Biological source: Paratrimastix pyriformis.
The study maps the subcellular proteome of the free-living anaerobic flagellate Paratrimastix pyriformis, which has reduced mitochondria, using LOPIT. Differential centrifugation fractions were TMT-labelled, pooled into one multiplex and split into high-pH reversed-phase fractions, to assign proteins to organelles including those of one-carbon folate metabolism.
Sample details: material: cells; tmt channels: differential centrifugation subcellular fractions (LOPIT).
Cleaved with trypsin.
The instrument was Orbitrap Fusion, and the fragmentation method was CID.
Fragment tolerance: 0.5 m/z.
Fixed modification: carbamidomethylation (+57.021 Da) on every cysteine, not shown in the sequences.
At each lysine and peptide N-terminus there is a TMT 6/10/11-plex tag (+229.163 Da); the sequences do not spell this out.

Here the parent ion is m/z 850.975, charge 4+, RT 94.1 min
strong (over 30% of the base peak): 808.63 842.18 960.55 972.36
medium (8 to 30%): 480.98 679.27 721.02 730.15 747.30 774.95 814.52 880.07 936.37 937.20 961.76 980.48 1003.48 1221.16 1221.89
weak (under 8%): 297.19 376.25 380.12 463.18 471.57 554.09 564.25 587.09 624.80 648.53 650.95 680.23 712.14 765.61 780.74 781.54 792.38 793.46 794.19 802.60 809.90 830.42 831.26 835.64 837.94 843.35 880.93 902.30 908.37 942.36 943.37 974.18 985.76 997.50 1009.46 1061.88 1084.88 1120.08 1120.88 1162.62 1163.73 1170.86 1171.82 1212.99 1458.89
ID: KSVAQQAETEEVIAPQATTPAIDTSK
Probability: 99%
Share of listed intensity explained: 41% | Backbone bonds with an ion: 11 of 25 | Protein match: Centromere/microtubule-binding protein cbf5 (PAPYR_3224, A0ABQ8UN45) | Residues whose order the peaks leave open: K1-E8, T9-E11, I13-A14, P15-A17, P20-A21
What each peak is:
| m/z | ion |
|---|---|
| 376.25 | y1 |
| 463.18 | y2 |
| 564.25 | y3 |
| 679.27 | y4 |
| 792.38 | y5 |
| 960.55 | y7 |
| 480.98 | y7^2 |
| 1162.62 | y9 |
| 1458.89 | y12 |
| 730.15 | y12^2 |
| 650.95 | b8^2 |
| 830.42 | b11^2 |
| 880.07 | b12^2 |
| 1120.08 | b17^2 |
| 1221.16 | b19^2 |
| 942.36 | y7-H2O |
| 936.37 | b13^2 or y16^2 |
| 972.36 | b14^2 or b5 |
| 680.23 | y4 iso1 |
| 1163.73 | y9 iso1 |